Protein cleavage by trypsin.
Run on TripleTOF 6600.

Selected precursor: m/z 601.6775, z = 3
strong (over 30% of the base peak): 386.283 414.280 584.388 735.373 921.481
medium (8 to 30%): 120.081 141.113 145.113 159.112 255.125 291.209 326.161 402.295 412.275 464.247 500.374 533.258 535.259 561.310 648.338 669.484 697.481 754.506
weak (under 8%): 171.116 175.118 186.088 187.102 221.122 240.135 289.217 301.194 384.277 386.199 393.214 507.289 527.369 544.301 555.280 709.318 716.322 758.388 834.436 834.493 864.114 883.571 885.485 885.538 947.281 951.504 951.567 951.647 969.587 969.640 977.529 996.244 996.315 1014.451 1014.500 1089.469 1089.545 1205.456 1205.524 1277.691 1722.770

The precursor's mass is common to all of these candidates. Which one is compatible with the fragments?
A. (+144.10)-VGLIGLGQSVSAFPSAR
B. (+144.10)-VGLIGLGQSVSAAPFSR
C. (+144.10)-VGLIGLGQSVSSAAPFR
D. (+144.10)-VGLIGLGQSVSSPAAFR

D
Series b and y, matched ions: 12 for A, 12 for B, 13 for C and 15 for D.

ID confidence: very high, 99%
What each peak is:
175.118  y1
393.214  y3
464.247  y4
561.310  y5
648.338  y6
735.373  y7
834.436  y8
921.481  y9
301.194  b2
414.280  b3
527.369  b4
584.388  b5
697.481  b6
754.506  b7
969.587  b9
544.301  y5-NH3
1089.545  y11-NH3
951.567  b9-H2O
386.283  a3
186.088  int(GQ)
240.135  int(PAA)
386.199  int(LGQS)
120.081  immonium F